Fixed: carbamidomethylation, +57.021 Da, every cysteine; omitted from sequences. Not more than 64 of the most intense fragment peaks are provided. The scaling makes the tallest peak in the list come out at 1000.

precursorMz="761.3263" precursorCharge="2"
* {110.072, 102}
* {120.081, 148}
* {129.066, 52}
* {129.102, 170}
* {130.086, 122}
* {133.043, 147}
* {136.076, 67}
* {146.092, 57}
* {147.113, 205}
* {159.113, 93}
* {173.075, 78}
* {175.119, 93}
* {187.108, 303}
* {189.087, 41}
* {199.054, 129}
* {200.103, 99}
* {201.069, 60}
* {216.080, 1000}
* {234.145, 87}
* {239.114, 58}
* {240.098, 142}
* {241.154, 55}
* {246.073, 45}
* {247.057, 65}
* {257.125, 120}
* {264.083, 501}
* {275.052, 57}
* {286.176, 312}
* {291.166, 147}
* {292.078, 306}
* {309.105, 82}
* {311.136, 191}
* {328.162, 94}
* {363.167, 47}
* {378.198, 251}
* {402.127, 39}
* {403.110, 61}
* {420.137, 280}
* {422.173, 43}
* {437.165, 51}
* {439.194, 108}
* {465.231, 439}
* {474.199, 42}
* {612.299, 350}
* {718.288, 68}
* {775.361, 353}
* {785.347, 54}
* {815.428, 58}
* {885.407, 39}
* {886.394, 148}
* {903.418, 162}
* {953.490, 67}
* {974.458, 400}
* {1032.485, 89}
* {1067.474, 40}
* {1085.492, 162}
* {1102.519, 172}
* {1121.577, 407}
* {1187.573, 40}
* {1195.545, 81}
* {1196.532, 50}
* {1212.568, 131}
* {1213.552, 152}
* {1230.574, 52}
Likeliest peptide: CMQQAQYFSSGSK
Posterior probability: 99%
Elemental formula: C63H96N18O22S2 | Monoisotopic mass: 1520.6388 Da | Error: -0.5 ppm | Observed mass: 1520.638 Da | Stretches of unproven order: C1-M2
Assignments: 147.113 = y1 | 234.145 = y2 | 291.166 = y3 | 378.198 = y4 | 465.231 = y5 | 612.299 = y6 | 775.361 = y7 | 903.418 = y8 | 974.458 = y9 | 1102.519 = y10 | 1230.574 = y11 | 292.078 = b2 | 420.137 = b3 | 129.102 = y1-H2O | 130.086 = y1-NH3 | 885.407 = y8-H2O | 886.394 = y8-NH3 | 1085.492 = y10-NH3 | 1212.568 = y11-H2O | 1213.552 = y11-NH3 | 402.127 = b3-H2O | 403.110 = b3-NH3 | 133.043 = a1 | 264.083 = a2 | 200.103 = internal QA | 257.125 = internal QQ | 328.162 = internal QQA | 363.167 = internal AQY | 120.081 = imm F | 136.076 = imm Y

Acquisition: Species in the dataset: Spodoptera frugiperda and Trichoplusia ni. Sample details: strain: Sf21; material: cells; extract: tryptic peptides, high pH reversed-phase prefractionated; method: MaxQuant Andromeda peak list, HCD FTMS. Digested with trypsin. Note that fragments of known charge are reported as if singly charged.